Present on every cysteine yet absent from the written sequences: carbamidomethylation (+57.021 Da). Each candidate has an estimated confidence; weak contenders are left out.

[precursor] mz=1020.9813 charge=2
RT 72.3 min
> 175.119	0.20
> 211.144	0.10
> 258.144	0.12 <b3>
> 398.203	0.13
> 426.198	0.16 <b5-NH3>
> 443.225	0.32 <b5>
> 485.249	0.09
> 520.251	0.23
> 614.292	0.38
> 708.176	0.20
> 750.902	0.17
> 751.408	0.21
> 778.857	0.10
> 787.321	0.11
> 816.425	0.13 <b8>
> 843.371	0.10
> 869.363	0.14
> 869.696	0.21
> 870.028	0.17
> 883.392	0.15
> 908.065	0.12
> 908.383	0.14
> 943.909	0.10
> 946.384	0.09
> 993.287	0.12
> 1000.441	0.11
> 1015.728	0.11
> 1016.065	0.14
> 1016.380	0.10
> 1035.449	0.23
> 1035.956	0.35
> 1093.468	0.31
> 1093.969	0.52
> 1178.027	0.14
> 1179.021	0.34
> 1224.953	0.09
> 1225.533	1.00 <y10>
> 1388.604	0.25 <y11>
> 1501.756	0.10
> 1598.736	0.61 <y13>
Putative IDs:
- TGVNAPLYPGTWETDYEK (confidence 60%)
- other (confidence 40%)
Neutral mass: 2039.948 Da

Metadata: Sample origin: Nasonia vitripennis. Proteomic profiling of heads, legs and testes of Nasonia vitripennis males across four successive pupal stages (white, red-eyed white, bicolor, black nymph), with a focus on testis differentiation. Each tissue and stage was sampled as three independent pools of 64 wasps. Proteins were digested with trypsin. The instrument was Q Exactive HF.